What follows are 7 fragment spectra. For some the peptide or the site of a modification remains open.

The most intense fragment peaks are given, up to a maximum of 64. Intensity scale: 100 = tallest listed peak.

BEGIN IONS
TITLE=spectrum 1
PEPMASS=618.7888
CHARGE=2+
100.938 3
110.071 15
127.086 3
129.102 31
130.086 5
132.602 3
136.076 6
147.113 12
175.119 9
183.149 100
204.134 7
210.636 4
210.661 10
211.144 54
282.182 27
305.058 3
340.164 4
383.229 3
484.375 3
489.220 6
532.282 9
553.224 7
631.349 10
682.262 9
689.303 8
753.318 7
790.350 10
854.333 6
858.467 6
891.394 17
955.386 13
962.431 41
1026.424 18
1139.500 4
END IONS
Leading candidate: PLATTAEGC[+71.0371]M[+15.9949]R
Conf.: 90%
From protein: Inositol 2-dehydrogenase/D-chiro-inositol 3-dehydrogenase (iolG, P26935) | Neutral mass: 1235.563 Da
Peak labels: 175.119: y1, 553.224: y4, 682.262: y5, 854.333: y7, 955.386: y8, 1026.424: y9, 1139.500: y10, 211.144: b2, 282.182: b3, 383.229: b4, 489.220: y4-CH4SO, 689.303: y6-CH4SO, 790.350: y7-CH4SO, 891.394: y8-CH4SO, 962.431: y9-CH4SO, 183.149: a2

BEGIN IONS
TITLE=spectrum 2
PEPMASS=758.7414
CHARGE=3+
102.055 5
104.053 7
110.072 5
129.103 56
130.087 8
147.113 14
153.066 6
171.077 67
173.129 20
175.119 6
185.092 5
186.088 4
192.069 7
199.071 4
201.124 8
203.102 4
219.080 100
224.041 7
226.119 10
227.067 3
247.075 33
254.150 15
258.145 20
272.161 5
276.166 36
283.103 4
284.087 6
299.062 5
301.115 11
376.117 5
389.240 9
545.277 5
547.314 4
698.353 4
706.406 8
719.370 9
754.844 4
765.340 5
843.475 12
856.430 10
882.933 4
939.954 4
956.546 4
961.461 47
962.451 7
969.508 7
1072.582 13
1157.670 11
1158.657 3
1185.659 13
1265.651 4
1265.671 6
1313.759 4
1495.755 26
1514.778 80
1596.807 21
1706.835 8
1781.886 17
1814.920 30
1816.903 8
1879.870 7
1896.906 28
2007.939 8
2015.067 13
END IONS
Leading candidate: IRFPE(me)TSGIGIKPVSEEGTSR
Conf.: 20%
Other contenders: IR(me)FPETSGIGIKPVSEEGTSR, 15%
Neutral mass: 2273.202 Da
Peak labels (first sequence): 175.119: y1, 765.340: y7, 961.461: y9, 545.277: y10^2, 1072.582: b10, 1185.659: b11, 1313.759: b12, 1157.670: a11, 102.055: immonium E

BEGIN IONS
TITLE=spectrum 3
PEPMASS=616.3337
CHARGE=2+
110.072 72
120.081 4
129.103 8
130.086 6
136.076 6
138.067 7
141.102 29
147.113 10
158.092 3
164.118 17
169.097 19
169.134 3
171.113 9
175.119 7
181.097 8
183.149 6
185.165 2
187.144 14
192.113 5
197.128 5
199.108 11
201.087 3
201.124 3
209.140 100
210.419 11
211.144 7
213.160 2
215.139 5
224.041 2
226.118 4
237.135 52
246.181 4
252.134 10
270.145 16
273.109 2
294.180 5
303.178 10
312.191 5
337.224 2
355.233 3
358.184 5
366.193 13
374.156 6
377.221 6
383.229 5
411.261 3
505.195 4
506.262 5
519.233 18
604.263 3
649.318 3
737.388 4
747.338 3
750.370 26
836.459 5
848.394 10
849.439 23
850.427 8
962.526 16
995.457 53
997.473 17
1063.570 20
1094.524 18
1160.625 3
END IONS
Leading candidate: APTLVTE(me)EMVK
Conf.: 85%
Chemical formula: C54H94N12O18S | From protein: Alanine dehydrogenase (ald, Q08352) | Neutral mass: 1230.653 Da | Residues the ladder does not order: none
Peak labels: 147.113: y1, 246.181: y2, 377.221: y3, 506.262: y4, 649.318: y5, 750.370: y6, 849.439: y7, 962.526: y8, 1063.570: y9, 1160.625: y10, 169.097: b2, 270.145: b3, 383.229: b4, 129.103: y1-H2O, 130.086: y1-NH3, 252.134: b3-H2O, 141.102: a2, 355.233: a4, 294.180: int PTL-H2O, 312.191: int PTL, 374.156: int TE(me)E, 411.261: int PTLV, 505.195: int TE(me)EM

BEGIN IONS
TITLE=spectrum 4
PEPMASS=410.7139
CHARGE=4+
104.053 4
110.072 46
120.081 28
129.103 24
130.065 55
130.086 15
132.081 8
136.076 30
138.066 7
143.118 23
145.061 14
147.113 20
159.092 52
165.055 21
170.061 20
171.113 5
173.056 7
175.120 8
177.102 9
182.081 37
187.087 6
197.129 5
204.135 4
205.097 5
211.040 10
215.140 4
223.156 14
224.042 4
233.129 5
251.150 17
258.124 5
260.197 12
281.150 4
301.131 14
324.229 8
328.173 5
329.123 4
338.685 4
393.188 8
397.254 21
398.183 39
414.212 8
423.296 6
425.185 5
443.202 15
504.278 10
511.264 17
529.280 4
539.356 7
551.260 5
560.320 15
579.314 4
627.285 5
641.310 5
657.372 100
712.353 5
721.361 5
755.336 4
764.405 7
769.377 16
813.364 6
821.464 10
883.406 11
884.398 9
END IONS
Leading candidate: N(deam)GNRPSWAVPYHIK
Conf.: 95%
Chemical formula: C75H110N22O20 | From protein: Uncharacterized metallophosphoesterase YunD (yunD, O32133) | Neutral mass: 1638.826 Da | Residues the ladder does not order: N1-G2, N3-R4, P5-S6
Peak labels: 147.113: y1, 260.197: y2, 397.254: y3, 560.320: y4, 657.372: y5, 173.056: b2, 443.202: b4, 627.285: b6, 813.364: b7, 884.398: b8, 129.103: y1-H2O, 130.086: y1-NH3, 425.185: b4-H2O, 398.183: b7-H2O^2, 145.061: a2, 143.118: int AV-CO, 171.113: int AV, 197.129: int VP, 223.156: int HI-CO, 251.150: int HI, 258.124: int WA, 301.131: int YH, 328.173: int GNR, 414.212: int YHI, 511.264: int PYHI, 110.072: immonium H, 136.076: immonium Y, 159.092: immonium W

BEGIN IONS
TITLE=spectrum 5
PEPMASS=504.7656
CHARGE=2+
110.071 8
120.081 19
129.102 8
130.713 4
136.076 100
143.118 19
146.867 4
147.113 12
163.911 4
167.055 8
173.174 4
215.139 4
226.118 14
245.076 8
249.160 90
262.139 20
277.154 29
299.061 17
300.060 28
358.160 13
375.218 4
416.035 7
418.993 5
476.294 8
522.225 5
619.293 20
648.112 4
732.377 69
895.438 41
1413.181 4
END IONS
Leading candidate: IYIDEIDK
Conf.: 99%
Chemical formula: C46H73N9O16 | From protein: ATP-dependent Clp protease ATP-binding subunit ClpX (clpX, P50866) | Neutral mass: 1007.517 Da | Residues the ladder does not order: D4-I6
Peak labels: 147.113: y1, 262.139: y2, 619.293: y5, 732.377: y6, 895.438: y7, 277.154: b2, 129.102: y1-H2O, 249.160: a2, 245.076: int DE, 358.160: int IDE, 136.076: immonium Y

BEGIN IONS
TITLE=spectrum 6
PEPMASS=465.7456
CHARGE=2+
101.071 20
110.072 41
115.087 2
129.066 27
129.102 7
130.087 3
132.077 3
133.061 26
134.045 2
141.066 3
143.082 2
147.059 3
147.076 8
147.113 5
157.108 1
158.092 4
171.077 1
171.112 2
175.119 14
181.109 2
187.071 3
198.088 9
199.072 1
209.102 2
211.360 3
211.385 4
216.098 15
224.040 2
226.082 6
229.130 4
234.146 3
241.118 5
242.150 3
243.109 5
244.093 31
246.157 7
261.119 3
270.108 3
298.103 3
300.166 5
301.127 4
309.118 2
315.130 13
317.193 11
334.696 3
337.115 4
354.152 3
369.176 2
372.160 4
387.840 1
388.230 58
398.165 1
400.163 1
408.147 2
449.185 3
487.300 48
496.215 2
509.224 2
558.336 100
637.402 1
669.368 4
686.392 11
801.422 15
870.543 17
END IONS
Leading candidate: QDQPKWK picked at isotope +1
Conf.: 95%
Chemical formula: C42H64N12O12 | From protein: Alpha-ketoglutarate permease (csbX, O05390) | Neutral mass: 929.477 Da (M+1 peak) | Residues the ladder does not order: P4-W6
Peak labels: 147.113: y1, 558.336: y4, 686.392: y5, 801.422: y6, 244.093: b2, 129.102: y1-H2O, 130.087: y1-NH3, 669.368: y5-NH3, 226.082: b2-H2O, 101.071: a1, 216.098: a2

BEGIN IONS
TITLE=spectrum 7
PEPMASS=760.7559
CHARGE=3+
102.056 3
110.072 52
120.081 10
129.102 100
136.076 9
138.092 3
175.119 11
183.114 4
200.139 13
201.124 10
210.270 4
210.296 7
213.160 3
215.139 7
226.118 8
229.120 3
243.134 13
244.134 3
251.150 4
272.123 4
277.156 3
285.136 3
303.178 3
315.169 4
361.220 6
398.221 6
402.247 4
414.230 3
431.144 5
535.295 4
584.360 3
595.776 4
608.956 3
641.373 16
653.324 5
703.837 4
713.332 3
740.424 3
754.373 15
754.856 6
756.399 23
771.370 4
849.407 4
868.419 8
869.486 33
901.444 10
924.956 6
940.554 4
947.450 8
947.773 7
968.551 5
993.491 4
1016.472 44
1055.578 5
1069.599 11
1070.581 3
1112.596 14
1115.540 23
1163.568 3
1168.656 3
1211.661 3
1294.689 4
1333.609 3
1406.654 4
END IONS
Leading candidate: ERLSLVELELETGRTHQIR picked at isotope +1
Conf.: 40%
Neutral mass: 2279.246 Da (M+1 peak)
Peak labels: 175.119: y1, 968.551: y8, 414.230: b7^2, 940.554: b8, 1069.599: b9, 535.295: b9^2, 1294.689: b11-NH3, 102.056: a1, 110.072: immonium H

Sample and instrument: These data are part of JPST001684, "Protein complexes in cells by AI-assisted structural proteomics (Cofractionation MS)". The sample comes from Bacillus subtilis subsp. subtilis str. 168. For digestion, trypsin was used. The mass spectrometer was Q Exactive.